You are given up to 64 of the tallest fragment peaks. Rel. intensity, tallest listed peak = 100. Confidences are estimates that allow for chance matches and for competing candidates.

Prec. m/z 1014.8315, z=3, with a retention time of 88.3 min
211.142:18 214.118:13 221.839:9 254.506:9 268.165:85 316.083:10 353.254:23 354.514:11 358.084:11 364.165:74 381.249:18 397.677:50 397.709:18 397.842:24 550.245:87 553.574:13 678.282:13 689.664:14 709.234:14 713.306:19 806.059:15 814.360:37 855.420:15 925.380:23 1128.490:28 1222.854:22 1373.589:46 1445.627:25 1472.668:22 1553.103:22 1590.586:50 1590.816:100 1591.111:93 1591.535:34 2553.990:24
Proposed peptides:
* NVDGFSIGDTVIPLGLASGTWQTYWC[+57.0215]GK (90%)
Chemical formula: C138H204N34O42S; Precursor error: +4.4 ppm; Observed mass: 3041.473 Da; Order not shown by the fragments: N1-V2, D3-A17, S18-T20, W21-Q22, C26-K28
Marked peaks:
211.142 18 none
214.118 13 b2
221.839 9 none
254.506 9 none
268.165 85 internal PLG
316.083 10 none
353.254 23 none
354.514 11 none
358.084 11 none
364.165 74 y3
381.249 18 internal IPLG
397.677 50 none
397.709 18 none
397.842 24 none
550.245 87 y4
553.574 13 none
678.282 13 none
689.664 14 none
709.234 14 none
713.306 19 y5
806.059 15 none
814.360 37 y6
855.420 15 none
925.380 23 y7-NH3
1128.490 28 y8
1222.854 22 none
1373.589 46 y11
1445.627 25 none
1472.668 22 none
1553.103 22 none
1590.586 50 none
1590.816 100 none
1591.111 93 none
1591.535 34 none
2553.990 24 none

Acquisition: Sample origin: Schistosoma mansoni. Experimental condition: material: esophageal fragment; time: adult, 45 days after mouse infection. The proteins had been digested by trypsin.